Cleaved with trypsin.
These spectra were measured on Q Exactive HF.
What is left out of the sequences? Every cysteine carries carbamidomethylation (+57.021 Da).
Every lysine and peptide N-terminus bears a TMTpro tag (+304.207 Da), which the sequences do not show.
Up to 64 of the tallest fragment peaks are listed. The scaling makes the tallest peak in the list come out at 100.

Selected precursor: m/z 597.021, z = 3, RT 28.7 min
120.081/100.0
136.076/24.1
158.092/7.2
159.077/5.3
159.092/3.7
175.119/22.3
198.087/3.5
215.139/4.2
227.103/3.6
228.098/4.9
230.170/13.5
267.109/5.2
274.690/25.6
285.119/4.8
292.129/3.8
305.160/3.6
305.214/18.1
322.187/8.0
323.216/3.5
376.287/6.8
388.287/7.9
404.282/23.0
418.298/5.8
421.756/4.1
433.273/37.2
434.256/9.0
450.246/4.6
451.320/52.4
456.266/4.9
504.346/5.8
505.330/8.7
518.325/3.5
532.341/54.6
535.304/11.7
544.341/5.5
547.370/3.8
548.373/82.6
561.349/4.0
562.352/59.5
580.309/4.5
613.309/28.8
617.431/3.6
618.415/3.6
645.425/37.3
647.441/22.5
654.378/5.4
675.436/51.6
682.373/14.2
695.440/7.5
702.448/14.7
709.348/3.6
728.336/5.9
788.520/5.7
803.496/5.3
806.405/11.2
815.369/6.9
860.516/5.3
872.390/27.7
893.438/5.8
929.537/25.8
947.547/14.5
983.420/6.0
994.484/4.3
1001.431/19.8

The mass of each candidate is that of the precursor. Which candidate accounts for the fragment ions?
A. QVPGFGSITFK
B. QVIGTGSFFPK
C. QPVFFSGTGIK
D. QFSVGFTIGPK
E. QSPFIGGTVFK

B
Totals of matched b and y ions: 3 for A, 13 for B, 2 for C, 4 for D and 2 for E.

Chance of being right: 99%
Annotation: 120.081: imm F, 159.077: int GT, 274.690: y2^2, 292.129: int GSF, 305.214: tag ion, 421.756: y4^2, 433.273: b1, 451.320: y1, 456.266: y5-18^2, 504.346: a2, 532.341: b2, 535.304: y7-18^2, 548.373: y2, 617.431: a3, 645.425: b3, 695.440: y3, 702.448: b4, 803.496: b5, 860.516: b6, 929.537: y5, 947.547: b7